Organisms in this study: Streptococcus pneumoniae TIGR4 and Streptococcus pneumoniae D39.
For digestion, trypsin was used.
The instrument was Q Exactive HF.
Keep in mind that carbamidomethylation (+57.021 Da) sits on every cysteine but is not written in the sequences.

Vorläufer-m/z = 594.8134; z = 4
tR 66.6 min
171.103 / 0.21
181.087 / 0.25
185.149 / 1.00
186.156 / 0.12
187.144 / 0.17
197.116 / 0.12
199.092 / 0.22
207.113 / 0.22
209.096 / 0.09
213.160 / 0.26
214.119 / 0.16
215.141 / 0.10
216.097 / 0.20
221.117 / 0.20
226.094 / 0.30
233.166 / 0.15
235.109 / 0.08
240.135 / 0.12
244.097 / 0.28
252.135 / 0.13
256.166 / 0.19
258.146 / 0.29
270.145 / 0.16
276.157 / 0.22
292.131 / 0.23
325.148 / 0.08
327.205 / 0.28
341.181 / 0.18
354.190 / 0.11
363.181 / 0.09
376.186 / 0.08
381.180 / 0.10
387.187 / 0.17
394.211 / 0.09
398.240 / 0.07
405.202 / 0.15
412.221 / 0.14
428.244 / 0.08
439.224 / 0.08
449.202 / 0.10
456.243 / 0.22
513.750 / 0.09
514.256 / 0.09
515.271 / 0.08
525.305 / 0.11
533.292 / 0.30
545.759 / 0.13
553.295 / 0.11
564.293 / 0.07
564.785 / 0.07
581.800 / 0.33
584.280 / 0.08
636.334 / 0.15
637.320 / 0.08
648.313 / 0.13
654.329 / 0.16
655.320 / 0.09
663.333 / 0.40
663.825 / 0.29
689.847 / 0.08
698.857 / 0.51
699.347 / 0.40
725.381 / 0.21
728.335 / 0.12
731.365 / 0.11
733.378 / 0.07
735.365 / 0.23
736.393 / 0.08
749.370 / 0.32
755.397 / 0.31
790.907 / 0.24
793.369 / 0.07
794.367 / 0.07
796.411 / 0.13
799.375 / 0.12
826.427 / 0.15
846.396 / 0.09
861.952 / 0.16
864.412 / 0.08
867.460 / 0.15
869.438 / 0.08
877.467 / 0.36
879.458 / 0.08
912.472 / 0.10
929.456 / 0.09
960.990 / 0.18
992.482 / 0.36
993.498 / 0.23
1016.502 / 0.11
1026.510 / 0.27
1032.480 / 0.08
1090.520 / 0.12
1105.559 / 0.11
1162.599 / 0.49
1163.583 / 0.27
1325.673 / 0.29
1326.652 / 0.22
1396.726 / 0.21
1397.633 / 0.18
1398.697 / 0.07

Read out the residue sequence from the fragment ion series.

The precursor at m/z 594.8134, charge 4+, has a neutral mass of 2375.224 Da.

y series, read from the C-terminus, beginning at water plus a proton (19.018):
y2 276.157: +257.139 = possibly E + K, or R + T
y3 405.202: +129.045 = E
y4 533.292: +128.090 = K
y5 648.313: +115.021 = D
y6 749.370: +101.057 = T
y7 877.467: +128.097 = K
y8 992.482: +115.015 = D
y9 1105.559: +113.077 = L/I
y10 1162.599: +57.040 = G
y11 1325.673: +163.074 = Y
What remains between the final y ion and the whole peptide (MH+)? 1050.56 = residues not identified by this step

Start at 1.007 (a proton) and follow the b series from the N-terminus:
b2 213.160: +212.153 = possibly L/I + V
b3 327.205: +114.045 = N
b4 456.243: +129.038 = E
b5 553.295: +97.052 = P
b7 725.381: +172.086 = possibly A + T
b8 796.411: +71.030 = A
b9 867.460: +71.049 = A

Joining the ladders at b 867.460 and y 1325.673: 184.11 = possibly A + L/I

So far the sequence reads (212.153 Da)NEP(172.086 Da)AA(184.11 Da)YGLDKTDKE(257.139 Da), with masses in place of the unread parts. Read L as L or I.

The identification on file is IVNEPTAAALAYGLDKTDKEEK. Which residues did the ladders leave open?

212.153 Da is IV, whose residues add up to 212.152.
172.086 Da is TA, whose residues add up to 172.085.
184.11 Da is LA, whose residues add up to 184.121.
257.139 Da is EK, whose residues add up to 257.138.
Calculated mass 2375.222 Da; observed 2375.224 Da.

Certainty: 0.99
Peak assignments: 276.16 is y2, 405.20 is y3, 533.29 is y4, 648.31 is y5, 749.37 is y6, 877.47 is y7, 992.48 is y8, 1105.56 is y9, 1162.60 is y10, 581.80 is y10^2, 1325.67 is y11, 663.33 is y11^2, 698.86 is y12^2, 755.40 is y13^2, 790.91 is y14^2, 826.43 is y15^2, 861.95 is y16^2, 912.47 is y17^2, 960.99 is y18^2, 213.16 is b2, 327.21 is b3, 456.24 is b4, 553.30 is b5, 725.38 is b7, 796.41 is b8, 867.46 is b9, 258.15 is y2-H2O, 387.19 is y3-H2O, 731.37 is y6-H2O, 654.33 is y11-H2O^2, 689.85 is y12-H2O^2, 1016.50 is y19-H2O^2, 439.22 is b4-NH3, 636.33 is b6-H2O, 637.32 is b6-NH3, 525.31 is a5, 207.11 is int AY-CO, 214.12 is int VN, 235.11 is int AY, 252.14 is int PTA-H2O, 256.17 is int AAL, 270.15 is int PTA, 292.13 is int AYG, 341.18 is int PTAA, 412.22 is int PTAAA, 449.20 is int YGLD